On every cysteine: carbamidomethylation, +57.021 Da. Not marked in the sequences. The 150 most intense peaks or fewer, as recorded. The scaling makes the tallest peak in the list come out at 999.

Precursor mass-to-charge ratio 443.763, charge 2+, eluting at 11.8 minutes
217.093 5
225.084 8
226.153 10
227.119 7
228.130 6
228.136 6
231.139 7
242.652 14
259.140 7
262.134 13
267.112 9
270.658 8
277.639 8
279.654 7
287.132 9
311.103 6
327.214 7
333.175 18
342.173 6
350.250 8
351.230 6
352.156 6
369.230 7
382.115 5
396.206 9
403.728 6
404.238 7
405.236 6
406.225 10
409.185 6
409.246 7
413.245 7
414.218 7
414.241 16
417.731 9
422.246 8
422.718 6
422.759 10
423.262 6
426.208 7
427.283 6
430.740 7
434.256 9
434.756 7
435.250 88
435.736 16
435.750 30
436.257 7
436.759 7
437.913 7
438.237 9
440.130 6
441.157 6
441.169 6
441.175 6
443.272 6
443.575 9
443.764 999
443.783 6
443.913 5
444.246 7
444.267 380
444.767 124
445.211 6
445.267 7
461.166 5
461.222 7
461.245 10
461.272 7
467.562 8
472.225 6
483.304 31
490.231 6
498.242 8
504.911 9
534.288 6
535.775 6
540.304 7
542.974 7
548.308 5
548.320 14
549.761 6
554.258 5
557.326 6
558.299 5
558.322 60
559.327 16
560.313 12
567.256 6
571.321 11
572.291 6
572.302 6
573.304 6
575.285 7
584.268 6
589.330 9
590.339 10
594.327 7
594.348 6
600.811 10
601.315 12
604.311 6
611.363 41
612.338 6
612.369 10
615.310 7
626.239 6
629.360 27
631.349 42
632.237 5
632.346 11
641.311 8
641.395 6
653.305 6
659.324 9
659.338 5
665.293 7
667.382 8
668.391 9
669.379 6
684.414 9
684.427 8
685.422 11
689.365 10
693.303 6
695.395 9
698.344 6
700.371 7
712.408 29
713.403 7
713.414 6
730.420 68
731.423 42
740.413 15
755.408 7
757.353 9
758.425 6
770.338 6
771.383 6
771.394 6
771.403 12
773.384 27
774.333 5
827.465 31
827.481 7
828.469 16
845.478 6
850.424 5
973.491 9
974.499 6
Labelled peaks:
m/z 228.136: internal AVG
m/z 259.140: y2-NH3
m/z 287.132: internal GQT
m/z 327.214: b3
m/z 435.250: prec-NH3²⁺
m/z 435.750: prec-NH3²⁺+i
m/z 443.764: prec²⁺
m/z 461.245: y4
m/z 483.304: b5
m/z 560.313: y5
m/z 594.327: b6-NH3
m/z 611.363: b6
m/z 612.369: b6+i
m/z 631.349: y6
m/z 684.414: a7
m/z 712.408: b7
m/z 713.414: b7+i
m/z 730.420: y7
m/z 731.423: y7+i
Peptide call: RVAVGQTR [very strong, 99%]
PTMs: none | Chemical formula: C36H67N15O11 | Calculated mass: 885.5144 Da | Intensity explained: 47% | Cleavages seen: 7 of 7 | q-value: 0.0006 | From protein: DNA-directed RNA polymerase subunit beta (NEF87_002137, A0ABY6HSL7)

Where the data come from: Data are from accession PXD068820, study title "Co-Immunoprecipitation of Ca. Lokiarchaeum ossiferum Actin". organism=Candidatus Lokiarchaeum ossiferum. Recorded for this sample: material: formaldehyde-crosslinked cell lysate; treatment: anti-Lokiactin antibody pull-down; extract: immunoprecipitation, on-bead digest. Proteolytic enzyme: trypsin. Instrument: timsTOF HT.